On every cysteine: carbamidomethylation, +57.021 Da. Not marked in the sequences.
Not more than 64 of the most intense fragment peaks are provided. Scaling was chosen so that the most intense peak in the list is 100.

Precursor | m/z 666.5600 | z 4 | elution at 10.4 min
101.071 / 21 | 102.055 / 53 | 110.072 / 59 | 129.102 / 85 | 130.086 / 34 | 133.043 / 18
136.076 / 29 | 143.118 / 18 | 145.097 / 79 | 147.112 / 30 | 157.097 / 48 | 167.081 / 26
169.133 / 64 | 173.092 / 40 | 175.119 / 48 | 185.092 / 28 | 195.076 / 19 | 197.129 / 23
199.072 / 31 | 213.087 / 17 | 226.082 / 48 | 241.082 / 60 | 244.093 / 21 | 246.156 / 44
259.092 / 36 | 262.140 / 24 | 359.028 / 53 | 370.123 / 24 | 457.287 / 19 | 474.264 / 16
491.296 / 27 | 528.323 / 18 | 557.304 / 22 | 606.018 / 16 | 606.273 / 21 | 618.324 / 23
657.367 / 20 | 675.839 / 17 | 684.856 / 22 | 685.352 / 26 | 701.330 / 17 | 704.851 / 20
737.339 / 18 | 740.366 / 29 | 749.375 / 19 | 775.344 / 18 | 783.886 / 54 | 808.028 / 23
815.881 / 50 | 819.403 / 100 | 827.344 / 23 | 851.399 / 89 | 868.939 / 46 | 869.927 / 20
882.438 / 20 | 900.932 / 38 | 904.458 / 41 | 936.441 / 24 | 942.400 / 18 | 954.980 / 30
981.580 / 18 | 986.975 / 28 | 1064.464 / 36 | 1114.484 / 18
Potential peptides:
#1 TAPSSSCTAVASAASRPDSTHM(ox)VEAR (probable, 90%)
Modifications: oxidation on M22; Calculated monoisotopic mass: 2662.2075 Da; Bond coverage: 10 of 25; Stretches of unproven order: T1-A2, P3-C7, S12-A14, S15-M22, V23-E24
Interpreted peaks:
175.119 y1
246.156 y2
474.264 y4
701.330 y12(2+)
815.881 y15(2+)
851.399 y16(2+)
900.932 y17(2+)
936.441 y18(2+)
986.975 y19(2+)
173.092 b2
557.304 y5-CH4SO
882.438 y8-CH4SO
783.886 y15-CH4SO(2+)
819.403 y16-CH4SO(2+)
868.939 y17-CH4SO(2+)
904.458 y18-CH4SO(2+)
954.980 y19-CH4SO(2+)
145.097 a2
102.055 E immonium
110.072 H immonium
133.043 C(cam) immonium

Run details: The origin of the sample is Homo sapiens. Conditions of this sample: strain: HUVEC (primary human umbilical vein endothelial cells); material: endothelial cells; treatment: interleukin 1-beta; extract: nuclear protein fraction; method: label-free DDA, Q Exactive. Peptides were produced with trypsin as the protease. Fragmentation method: HCD.